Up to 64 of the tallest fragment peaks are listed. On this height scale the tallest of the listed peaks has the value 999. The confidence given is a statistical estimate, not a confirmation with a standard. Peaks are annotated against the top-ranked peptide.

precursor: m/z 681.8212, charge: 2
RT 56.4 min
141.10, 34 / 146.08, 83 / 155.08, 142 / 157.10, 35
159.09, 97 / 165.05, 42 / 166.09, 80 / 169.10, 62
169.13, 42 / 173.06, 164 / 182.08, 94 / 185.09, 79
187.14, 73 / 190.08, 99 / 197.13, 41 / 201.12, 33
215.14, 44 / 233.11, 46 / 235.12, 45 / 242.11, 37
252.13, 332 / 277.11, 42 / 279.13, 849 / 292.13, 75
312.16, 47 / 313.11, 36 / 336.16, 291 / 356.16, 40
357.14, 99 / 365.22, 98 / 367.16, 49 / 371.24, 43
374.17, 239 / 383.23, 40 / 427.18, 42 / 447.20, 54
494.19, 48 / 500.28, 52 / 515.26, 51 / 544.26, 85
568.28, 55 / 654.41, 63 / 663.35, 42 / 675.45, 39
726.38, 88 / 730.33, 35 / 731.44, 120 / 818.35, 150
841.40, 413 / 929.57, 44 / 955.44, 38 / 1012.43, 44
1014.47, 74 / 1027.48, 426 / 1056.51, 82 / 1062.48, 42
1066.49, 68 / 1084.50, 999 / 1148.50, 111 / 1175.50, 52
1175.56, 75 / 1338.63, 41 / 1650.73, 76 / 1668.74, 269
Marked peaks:
182.08 y1
279.13 y2
336.16 y3
1148.50 y9
215.14 b2
371.24 b3
500.28 b4
726.38 b6
841.40 b7
1027.48 b8
1084.50 b9
197.13 b2-H2O
1066.49 b9-H2O
187.14 a2
1056.51 a9
155.08 internal-GP
159.09 immonium W
Peptide candidates: {"TIREPEDWGPY": "firm"}
Elemental formula: C62H87N15O20; Precursor error: +2.0 ppm; Matched intensity: 53%; Backbone bonds with an ion: 8 of 10; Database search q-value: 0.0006; Protein match: Spermatogenesis-associated protein 33 (SPATA33, Q96N06); Position in protein: 111-121; Residues the ladder does not order: T1-I2, P5-E6

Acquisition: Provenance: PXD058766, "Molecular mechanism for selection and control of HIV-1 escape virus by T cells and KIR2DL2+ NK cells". Species listed for the study: Homo sapiens and Human immunodeficiency virus 1. The sample: strain: CD4.221-C*12:02; material: B lymphoblastoid cells; treatment: HIV-1 NL4-3 PolV472A infection; genotype: virus Pol V472A mutant; time: 3 days post infection; extract: HLA class I peptides (W6/32 immunoprecipitation); fraction: odd fraction pool. No protease was used to prepare these peptides. Tandem mass spectra were obtained on Q Exactive HF.